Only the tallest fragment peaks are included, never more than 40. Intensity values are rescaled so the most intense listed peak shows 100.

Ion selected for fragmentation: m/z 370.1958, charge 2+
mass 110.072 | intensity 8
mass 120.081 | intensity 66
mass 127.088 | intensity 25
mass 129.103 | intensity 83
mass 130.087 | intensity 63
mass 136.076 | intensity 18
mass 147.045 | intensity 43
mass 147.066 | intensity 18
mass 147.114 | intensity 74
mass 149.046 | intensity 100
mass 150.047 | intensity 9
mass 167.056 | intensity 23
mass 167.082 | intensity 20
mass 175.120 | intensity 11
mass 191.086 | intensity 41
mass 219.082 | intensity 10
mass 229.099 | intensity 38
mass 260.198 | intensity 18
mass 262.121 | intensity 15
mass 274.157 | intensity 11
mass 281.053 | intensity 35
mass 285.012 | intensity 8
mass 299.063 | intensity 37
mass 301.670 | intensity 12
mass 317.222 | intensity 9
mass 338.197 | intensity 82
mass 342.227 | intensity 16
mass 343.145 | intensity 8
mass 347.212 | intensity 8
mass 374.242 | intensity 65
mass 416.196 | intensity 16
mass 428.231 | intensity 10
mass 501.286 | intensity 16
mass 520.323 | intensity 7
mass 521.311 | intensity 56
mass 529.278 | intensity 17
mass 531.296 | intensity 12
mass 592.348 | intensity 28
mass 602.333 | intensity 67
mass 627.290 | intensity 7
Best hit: M(+15.99)AFGGLK (99%)
PTMs: oxidation on M1
Monoisotopic mass: 738.3734 Da
Share of listed intensity explained: 53%
Bonds covered: 6 of 6
From protein: Cytochrome c isoform 1 (CYC1, P00044)
Residues: 86-92
Species: Saccharomyces cerevisiae
Order not shown by the fragments: none
Ion assignments:
ion	m/z
immonium F	120.081
y1-H2O	129.103
y1-NH3	130.087
y1	147.114
a2	191.086
b2	219.082
y2	260.198
internal FGG	262.121
y3	317.222
p-CH4SO^2	338.197
y4	374.242
b5-CH4SO	416.196
y5	521.311
b6-CH4SO	529.278
y6	592.348

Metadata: Source species: Saccharomyces cerevisiae. Peptides were produced with trypsin as the protease. For these spectra the fragmentation method was HCD.